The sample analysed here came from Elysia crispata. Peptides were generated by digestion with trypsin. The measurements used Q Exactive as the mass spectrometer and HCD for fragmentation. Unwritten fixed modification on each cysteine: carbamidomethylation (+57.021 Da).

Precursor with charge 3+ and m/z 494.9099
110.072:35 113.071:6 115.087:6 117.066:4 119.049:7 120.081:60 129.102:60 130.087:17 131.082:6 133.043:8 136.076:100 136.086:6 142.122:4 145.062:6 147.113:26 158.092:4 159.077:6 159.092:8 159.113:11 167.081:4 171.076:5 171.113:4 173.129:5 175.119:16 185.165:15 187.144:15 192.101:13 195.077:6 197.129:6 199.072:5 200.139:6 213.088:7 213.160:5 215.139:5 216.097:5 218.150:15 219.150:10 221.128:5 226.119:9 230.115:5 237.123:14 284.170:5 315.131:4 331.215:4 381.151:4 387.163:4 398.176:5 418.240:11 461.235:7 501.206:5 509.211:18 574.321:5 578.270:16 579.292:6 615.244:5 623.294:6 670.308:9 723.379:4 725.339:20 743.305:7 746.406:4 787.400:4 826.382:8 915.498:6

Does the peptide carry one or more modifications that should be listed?
Modifications to report: none.

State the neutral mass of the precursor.
It comes to 1481.708 Da, via (m/z − 1.00728) × 3.

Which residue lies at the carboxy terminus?
Lysine (K).

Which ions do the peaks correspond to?
147.113: y1+ +K
218.150: y2+ +A
461.235: y4+ +DQ
574.321: y5+ +I
746.406: y7+ +TA
381.151: b3+ +HQD
509.211: b4+ +Q
129.102: y1-H2O+
130.087: y1-NH3+
200.139: y2-H2O+
110.072: Imm-H

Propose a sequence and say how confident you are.
1. HQDQIDTAIDQAK (99%)